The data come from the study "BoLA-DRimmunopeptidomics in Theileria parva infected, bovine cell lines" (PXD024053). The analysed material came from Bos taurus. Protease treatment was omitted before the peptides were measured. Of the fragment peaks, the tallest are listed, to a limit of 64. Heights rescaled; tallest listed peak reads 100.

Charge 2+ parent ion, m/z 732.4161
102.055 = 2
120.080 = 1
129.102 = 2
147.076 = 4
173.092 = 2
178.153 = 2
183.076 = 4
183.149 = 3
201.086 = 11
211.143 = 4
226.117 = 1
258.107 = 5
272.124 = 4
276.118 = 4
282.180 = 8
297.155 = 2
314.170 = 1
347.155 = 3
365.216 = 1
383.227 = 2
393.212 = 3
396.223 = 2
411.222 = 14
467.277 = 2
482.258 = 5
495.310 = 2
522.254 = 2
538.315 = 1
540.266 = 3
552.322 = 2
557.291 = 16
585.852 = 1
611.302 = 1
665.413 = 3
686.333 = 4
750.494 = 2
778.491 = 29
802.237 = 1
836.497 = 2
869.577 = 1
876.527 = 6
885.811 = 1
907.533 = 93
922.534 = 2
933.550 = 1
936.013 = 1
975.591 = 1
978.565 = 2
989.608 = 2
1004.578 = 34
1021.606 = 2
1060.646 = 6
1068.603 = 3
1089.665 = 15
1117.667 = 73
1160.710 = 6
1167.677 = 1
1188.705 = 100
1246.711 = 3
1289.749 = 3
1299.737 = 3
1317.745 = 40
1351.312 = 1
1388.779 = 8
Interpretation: AGPAVRLIEPLAEAG
Conf.: 99%
Formula: C65H110N18O20
Calculated mass: 1462.8144 Da
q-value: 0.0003
From protein: ADAM metallopeptidase domain 8 (ADAM8, A0ABI0P7C7)
Position in protein: 221-235
Protein's organism: Bos taurus
Precursor neutral mass: 1462.818 Da
Fragment assignments:
y2	147.076
y3	276.118
y4	347.155
y6	557.291
y7	686.333
y10	1068.603
y11	1167.677
b3	226.117
b4	297.155
b5	396.223
b6	552.322
b7	665.413
b8	778.491
b9	907.533
b10	1004.578
b11	1117.667
b12	1188.705
b13	1317.745
b14	1388.779
y3-H2O	258.107
b12-H2O(2+)	585.852
b13-H2O	1299.737
a8	750.494
a12	1160.710
a13	1289.749
AE-CO internal	173.092
AE-H2O internal	183.076
PL-CO internal	183.149
AE internal	201.086
PL internal	211.143
AEA internal	272.124
PLA internal	282.180
LAE internal	314.170
EPLA internal	411.222
PLAEA internal	482.258
imm E	102.055